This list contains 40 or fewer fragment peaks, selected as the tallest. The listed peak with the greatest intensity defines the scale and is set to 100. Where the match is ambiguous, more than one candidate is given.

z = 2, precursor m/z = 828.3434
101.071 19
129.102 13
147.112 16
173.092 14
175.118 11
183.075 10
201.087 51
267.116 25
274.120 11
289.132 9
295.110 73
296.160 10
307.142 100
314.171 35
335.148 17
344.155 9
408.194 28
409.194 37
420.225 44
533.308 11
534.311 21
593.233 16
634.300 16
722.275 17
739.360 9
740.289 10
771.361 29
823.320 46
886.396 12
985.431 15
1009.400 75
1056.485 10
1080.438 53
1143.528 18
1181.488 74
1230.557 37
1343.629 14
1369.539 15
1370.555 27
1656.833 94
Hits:
1. ASQGMTAWTEEEC(cam)R - 99%
Theoretical neutral mass: 1654.6716 Da | Explained intensity: 31% | Bond coverage: 10 of 13 | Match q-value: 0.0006 | Observed mass: 1654.672 Da | Residues whose order the peaks leave open: A1-Q3
Fragment assignments: 101.071 -> immonium Q | 175.118 -> y1 | 335.148 -> y2 | 344.155 -> b4 | 593.233 -> y4 | 722.275 -> y5 | 823.320 -> y6 | 1009.400 -> y7 | 1080.438 -> y8 | 1181.488 -> y9 | 1369.539 -> y11

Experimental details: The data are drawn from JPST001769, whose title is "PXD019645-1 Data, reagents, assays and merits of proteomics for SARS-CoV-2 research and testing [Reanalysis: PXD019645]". Cell line proteomes, likely fractionated for deep coverage and in part stable isotope labelled; LC-MS/MS on Orbitrap Fusion Lumos; reprocessed with MaxQuant. enzyme=trypsin. Data acquired on Orbitrap Fusion Lumos.